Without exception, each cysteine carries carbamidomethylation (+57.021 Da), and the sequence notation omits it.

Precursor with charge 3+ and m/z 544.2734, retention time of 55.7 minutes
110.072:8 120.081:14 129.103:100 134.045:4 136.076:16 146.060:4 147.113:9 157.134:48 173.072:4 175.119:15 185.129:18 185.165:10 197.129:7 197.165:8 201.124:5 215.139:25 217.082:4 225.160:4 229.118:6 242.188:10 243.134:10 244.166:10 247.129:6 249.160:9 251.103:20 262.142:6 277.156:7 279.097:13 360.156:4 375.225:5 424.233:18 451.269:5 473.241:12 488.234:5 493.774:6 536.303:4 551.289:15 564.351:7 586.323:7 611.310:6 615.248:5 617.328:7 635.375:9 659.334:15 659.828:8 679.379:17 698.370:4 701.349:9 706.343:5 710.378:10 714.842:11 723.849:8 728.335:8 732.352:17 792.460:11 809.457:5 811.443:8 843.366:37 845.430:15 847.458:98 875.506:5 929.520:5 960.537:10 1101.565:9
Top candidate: ALESEN(+0.98)GHLDLYLR (very strong, 99%)
PTMs: deamidation on N6
Monoisotopic mass: 1629.7999 Da
Intensity explained: 26%
Bond coverage: 10 of 13
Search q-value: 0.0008
Neutral mass: 1629.798 Da
Order not fixed by the main ion series: A1-L2, S4-E5, Y12-L13
Peak annotations:
m/z 157.134: a2
m/z 185.129: b2
m/z 679.379: y5
m/z 136.076: immonium Y
m/z 659.334: y11 2+
m/z 175.119: y1
m/z 551.289: y9 2+
m/z 714.842: y12-H2O 2+
m/z 792.460: y6
m/z 1101.565: y9
m/z 110.072: immonium H
m/z 723.849: y12 2+
m/z 564.351: y4
m/z 493.774: y8 2+
m/z 451.269: y3
m/z 929.520: y7

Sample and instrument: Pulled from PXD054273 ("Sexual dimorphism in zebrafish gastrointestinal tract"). Sample source (organism): Danio rerio. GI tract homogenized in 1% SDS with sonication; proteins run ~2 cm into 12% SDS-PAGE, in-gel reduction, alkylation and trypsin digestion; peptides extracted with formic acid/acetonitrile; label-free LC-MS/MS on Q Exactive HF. Recorded for this sample: material: gastrointestinal tract. Peptides were produced with trypsin as the protease. Acquired on Q Exactive HF with HCD.